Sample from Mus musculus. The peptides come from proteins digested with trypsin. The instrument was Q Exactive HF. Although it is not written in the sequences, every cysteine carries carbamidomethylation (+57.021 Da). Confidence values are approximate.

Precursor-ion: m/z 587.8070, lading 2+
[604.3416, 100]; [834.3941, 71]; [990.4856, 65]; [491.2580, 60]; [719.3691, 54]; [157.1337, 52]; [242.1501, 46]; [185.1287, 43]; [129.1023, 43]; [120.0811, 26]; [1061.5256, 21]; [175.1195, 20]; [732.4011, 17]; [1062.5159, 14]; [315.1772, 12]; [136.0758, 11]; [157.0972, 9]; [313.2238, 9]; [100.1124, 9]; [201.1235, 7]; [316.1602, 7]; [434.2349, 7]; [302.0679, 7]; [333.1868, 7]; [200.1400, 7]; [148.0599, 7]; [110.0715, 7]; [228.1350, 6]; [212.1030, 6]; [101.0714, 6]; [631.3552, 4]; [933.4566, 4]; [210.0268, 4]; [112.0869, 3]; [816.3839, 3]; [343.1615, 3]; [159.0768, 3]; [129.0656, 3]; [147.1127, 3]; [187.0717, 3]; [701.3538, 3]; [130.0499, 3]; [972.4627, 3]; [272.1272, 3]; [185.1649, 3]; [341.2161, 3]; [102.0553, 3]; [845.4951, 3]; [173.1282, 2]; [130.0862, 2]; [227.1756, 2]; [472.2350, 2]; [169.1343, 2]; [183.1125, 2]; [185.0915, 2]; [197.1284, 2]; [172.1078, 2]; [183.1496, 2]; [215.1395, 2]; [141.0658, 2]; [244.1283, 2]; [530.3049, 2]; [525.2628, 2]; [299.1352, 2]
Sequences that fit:
- IAGVDDLGTTGR (confidence 0.99)
Calculated mass: 1173.5990 Da; Share of listed intensity explained: 79%; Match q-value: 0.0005; Organism: Mus musculus; Specificity: one end was not made by the enzyme; Stretches of unproven order: T10-G11
Peak labels: int. AG-CO (101.0714) | imm R-NH3 (112.0869) | int. AG (129.0656) | int. GV-CO (129.1023) | int. GT-H2O (141.0658) | int. GV (157.0972) | a2 (157.1337) | int. GT (159.0768) | y1 (175.1195) | b2 (185.1287) | int. AGV (228.1350) | b3 (242.1501) | a4 (313.2238) | y3-H2O (315.1772) | y3-NH3 (316.1602) | y3 (333.1868) | b4 (341.2161) | int. AGVD (343.1615) | y4 (434.2349) | y5 (491.2580) | y6 (604.3416) | y7-H2O (701.3538) | y7 (719.3691) | y8-H2O (816.3839) | y8 (834.3941) | y9 (933.4566) | y10 (990.4856) | y11 (1061.5256)